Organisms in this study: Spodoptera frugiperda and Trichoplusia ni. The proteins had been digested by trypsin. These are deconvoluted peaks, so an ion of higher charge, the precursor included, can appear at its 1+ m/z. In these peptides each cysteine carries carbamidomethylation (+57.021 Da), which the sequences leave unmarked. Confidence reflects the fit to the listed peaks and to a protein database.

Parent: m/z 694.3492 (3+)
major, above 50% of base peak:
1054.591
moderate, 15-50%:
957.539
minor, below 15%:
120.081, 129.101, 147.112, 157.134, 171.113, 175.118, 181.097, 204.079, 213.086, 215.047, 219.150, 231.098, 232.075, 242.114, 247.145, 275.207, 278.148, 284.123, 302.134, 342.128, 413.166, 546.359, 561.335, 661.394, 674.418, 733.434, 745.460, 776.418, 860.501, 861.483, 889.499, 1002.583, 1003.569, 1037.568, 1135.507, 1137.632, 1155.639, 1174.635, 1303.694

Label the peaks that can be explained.
147.112: y1 +K; 275.207: y2 +K; 546.359: y5 +TAV; 661.394: y6 +D; 776.418: y7 +D; 889.499: y8 +L; 1002.583: y9 +I; 1174.635: y11 +GD; 1303.694: y12 +E; 247.145: b2 +FV; 129.101: y1-H2O; 219.150: a2; 120.081: F immonium

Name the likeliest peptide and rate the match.
FVETEATEGDILDDTAVKK
How sure: 99%

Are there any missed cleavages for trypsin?
1 in total, after K18.

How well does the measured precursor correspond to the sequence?
+2.2 ppm, based on a calculated m/z of 694.3477.